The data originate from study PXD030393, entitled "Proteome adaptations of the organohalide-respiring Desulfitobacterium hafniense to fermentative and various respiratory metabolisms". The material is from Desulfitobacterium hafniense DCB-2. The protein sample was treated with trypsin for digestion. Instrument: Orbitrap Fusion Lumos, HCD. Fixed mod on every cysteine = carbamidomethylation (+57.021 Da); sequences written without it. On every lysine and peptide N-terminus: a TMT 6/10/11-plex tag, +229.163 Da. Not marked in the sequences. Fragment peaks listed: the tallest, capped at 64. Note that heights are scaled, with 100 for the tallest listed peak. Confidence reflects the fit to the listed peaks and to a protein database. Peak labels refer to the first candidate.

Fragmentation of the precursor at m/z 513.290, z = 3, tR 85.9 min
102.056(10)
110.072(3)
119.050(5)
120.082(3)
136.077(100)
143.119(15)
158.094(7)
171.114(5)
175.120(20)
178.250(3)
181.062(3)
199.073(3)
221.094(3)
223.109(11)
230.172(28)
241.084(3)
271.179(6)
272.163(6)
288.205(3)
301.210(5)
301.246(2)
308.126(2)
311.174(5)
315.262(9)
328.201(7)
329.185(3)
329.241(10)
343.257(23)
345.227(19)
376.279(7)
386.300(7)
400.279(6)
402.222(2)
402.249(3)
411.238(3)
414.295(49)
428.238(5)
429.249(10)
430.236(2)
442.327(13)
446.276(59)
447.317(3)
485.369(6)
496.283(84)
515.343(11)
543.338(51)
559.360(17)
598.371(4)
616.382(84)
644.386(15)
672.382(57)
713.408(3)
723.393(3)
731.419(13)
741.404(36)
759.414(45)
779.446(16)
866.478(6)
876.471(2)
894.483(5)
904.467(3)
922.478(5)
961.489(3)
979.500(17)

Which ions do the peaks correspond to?
102.056 imm(E); 136.077 imm(Y); 143.119 int. GI-CO; 158.094 y1-NH3; 171.114 int. GI; 175.120 y1; 221.094 int. YG; 230.172 whole tag; 271.179 y2-NH3; 272.163 int. GIT; 288.205 y2; 308.126 int. SYG; 315.262 a1; 328.201 y3-NH3; 329.185 int. GITG; 343.257 b1; 345.227 y3; 386.300 a2; 414.295 b2; 429.249 y4-NH3; 446.276 y4; 515.343 a3; 543.338 b3; 559.360 y5; 598.371 y6-H2O; 616.382 y6; 644.386 a4; 672.382 b4; 731.419 a5; 741.404 b5-H2O; 759.414 b5; 779.446 y7; 866.478 y8; 894.483 a6; 904.467 b6-H2O; 922.478 b6; 961.489 b7-H2O; 979.500 b7

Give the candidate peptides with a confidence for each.
LAEESYGITGIR
Match probability: 99%